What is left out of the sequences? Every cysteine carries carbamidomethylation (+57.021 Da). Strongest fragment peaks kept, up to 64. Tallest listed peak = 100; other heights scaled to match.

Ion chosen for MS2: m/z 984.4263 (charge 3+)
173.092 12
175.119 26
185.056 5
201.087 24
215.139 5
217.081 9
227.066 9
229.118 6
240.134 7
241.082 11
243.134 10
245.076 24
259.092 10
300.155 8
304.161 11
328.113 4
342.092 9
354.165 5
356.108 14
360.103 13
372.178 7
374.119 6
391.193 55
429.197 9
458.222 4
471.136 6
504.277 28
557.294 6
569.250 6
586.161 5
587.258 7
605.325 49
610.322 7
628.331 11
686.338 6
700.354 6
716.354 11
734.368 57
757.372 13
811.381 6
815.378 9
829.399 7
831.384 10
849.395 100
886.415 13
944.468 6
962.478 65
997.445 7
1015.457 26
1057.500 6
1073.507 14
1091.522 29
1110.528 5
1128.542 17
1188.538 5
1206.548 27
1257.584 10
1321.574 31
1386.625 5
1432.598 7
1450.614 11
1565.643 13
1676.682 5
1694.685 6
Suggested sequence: AEVEKAEEELEEDEDDELDETLSER, probability 99%
PTMs: none
Elemental formula: C119H187N29O58
Theoretical neutral mass: 2950.2575 Da
Mass error: -0.1 ppm
Measured neutral mass: 2950.257 Da
Residues whose order the peaks leave open: A1-E2
Labelled peaks: 849.395 y7 | 962.478 y8 | 734.368 y6 | 391.193 y3 | 605.325 y5 | 1321.574 y11 | 1091.522 y9 | 504.277 y4 | 1206.548 y10 | 1015.457 b9 | 175.119 y1 | 245.076 internal ED | 201.087 b2 | 1128.542 b10 | 1073.507 y9-H2O | 356.108 internal EED-H2O | 886.415 b8 | 1565.643 y13 | 757.372 b7 | 360.103 internal DED | 173.092 a2 | 304.161 y2 | 628.331 b6 | 716.354 y6-H2O | 241.082 internal EE-H2O | 1450.614 y12 | 259.092 internal EE | 831.384 y7-H2O | 243.134 internal EL | 1257.584 b11 | 227.066 internal ED-H2O | 217.081 internal SE | 429.197 b4 | 342.092 internal DED-H2O | 300.155 b3 | 1432.598 y12-H2O | 610.322 b6-H2O | 372.178 internal EEL | 997.445 b9-H2O | 557.294 b5 | 944.468 y8-H2O | 1694.685 y14 | 374.119 internal EED | 229.118 internal EV | 215.139 internal TL | 1110.528 b10-H2O | 354.165 internal EEL-H2O | 1386.625 b12 | 1188.538 y10-H2O | 1676.682 y14-H2O | 458.222 internal EKAE

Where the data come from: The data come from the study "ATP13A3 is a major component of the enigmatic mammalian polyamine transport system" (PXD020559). Sample origin: Cricetulus griseus. Proteins were proteolysed with trypsin. These spectra were measured on Q Exactive HF. Fragment peaks have been charge-reduced to 1+ wherever their charge could be determined.